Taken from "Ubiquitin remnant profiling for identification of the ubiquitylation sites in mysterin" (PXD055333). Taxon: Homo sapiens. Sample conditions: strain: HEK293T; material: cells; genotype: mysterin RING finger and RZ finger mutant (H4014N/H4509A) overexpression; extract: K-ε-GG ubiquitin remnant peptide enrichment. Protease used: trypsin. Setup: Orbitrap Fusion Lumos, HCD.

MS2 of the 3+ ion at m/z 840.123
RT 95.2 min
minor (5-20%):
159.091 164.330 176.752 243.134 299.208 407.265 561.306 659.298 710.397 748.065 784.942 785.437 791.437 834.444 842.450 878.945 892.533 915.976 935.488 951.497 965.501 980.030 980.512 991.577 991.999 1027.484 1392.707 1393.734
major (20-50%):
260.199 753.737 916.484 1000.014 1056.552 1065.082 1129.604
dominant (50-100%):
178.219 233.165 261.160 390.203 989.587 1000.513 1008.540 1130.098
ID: FLEIGKFDLSQNHPLGMAIFLK
Reliability: secure
Elemental formula: C119H184N28O30S
Calculated monoisotopic mass: 2517.3454 Da
Cleavages seen: 13 of 21
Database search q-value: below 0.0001
From protein: Fatty acid synthase (FASN, P49327)
Fragment annotation: 233.165 = a2 | 243.134 = int(LE) | 260.199 = y2 | 261.160 = b2 | 299.208 = int(IGK) | 390.203 = b3 | 407.265 = y3 | 784.942 = y14^2 | 785.437 = y14^2+i | 834.444 = prec-17^3 | 842.450 = y15^2 | 892.533 = y8 | 915.976 = y16^2 | 916.484 = y16^2+i | 980.030 = y17^2 | 989.587 = y9 | 1000.014 = b18^2 | 1000.513 = b18^2+i | 1008.540 = y18^2 | 1056.552 = b19^2 | 1065.082 = y19^2 | 1129.604 = y20^2 | 1130.098 = y20^2+i | 1392.707 = b12